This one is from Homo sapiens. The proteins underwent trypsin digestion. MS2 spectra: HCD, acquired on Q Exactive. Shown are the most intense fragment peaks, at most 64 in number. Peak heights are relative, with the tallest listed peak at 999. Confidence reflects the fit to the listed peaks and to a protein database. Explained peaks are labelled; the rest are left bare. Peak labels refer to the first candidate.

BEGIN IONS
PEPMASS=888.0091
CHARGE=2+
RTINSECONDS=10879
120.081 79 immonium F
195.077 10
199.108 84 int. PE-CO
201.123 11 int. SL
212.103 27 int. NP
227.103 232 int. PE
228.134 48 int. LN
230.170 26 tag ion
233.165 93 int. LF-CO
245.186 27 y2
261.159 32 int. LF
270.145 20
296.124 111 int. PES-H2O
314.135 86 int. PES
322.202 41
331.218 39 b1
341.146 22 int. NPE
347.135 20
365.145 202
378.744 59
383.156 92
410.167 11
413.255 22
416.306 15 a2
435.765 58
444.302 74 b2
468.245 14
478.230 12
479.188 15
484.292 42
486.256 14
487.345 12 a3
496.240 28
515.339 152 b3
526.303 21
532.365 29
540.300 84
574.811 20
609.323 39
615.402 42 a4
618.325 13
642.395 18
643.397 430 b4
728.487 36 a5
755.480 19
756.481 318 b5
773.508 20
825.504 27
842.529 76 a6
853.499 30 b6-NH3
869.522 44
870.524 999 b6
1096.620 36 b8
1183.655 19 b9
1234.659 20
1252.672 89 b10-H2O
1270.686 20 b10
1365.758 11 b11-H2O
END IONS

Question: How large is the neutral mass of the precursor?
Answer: 1774.004 Da, found by subtracting 1.00728 from the m/z and multiplying the difference by 2.

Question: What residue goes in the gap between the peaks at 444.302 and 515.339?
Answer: The separation is 71.037, consistent with alanine (A) at residue mass 71.037.

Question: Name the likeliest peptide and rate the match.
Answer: {"(+229.16)-TLAQLNPESSLFII": 0.99}